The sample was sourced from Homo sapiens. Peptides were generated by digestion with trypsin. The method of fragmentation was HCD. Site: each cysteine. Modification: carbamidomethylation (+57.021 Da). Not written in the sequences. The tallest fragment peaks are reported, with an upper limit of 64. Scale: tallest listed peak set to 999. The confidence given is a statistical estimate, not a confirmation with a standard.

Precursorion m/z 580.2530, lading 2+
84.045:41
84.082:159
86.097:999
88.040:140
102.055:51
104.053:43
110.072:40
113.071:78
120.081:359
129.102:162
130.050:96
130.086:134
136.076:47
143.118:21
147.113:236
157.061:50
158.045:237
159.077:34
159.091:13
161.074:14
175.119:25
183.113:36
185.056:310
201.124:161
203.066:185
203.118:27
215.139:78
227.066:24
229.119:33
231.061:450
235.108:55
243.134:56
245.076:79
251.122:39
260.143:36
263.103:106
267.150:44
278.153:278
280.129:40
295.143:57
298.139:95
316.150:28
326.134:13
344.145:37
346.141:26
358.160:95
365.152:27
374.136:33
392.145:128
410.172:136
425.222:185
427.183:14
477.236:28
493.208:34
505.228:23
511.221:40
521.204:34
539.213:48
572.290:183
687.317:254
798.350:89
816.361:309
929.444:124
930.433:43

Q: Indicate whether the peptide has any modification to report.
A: Yes, list deamidation on N1.

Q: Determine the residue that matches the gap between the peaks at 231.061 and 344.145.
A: The residue matching the gap of 113.084 is leucine or isoleucine (L/I), residue mass 113.084.

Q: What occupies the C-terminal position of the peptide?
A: Lysine [K].

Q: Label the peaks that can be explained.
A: y1 (147.113); y2 (278.153); y3 (425.222); y4 (572.290); y5 (687.317); y6 (816.361); y7 (929.444); b2 (231.061); b3 (344.145); y1-18 (129.102); y1-17 (130.086); y2-18 (260.143); y6-18 (798.350); b3-18 (326.134); a1 (88.040); a2 (203.066); a3 (316.150); int(DL-28) (201.124); int(LE-28) (215.139); int(ED-18) (227.066); int(DL) (229.119); int(DF-28) (235.108); int(LE) (243.134); int(ED) (245.076); int(DF) (263.103); int(FF-28) (267.150); int(FF) (295.143); int(DLE) (358.160); int(EDF-18) (374.136); int(EDF) (392.145); int(DFF) (410.172); int(LEDF) (505.228); int(EDFF) (539.213); immonium E-18 (84.045); immonium K-17 (84.082); immonium L/I (86.097); immonium E (102.055); immonium M (104.053); immonium F (120.081)

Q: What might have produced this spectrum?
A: N(deam)DLEDFFMK
Confidence in the match: confident, 99%

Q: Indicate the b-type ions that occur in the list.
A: b2 and b3.

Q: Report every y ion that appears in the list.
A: y1, y2, y3, y4, y5, y6 and y7.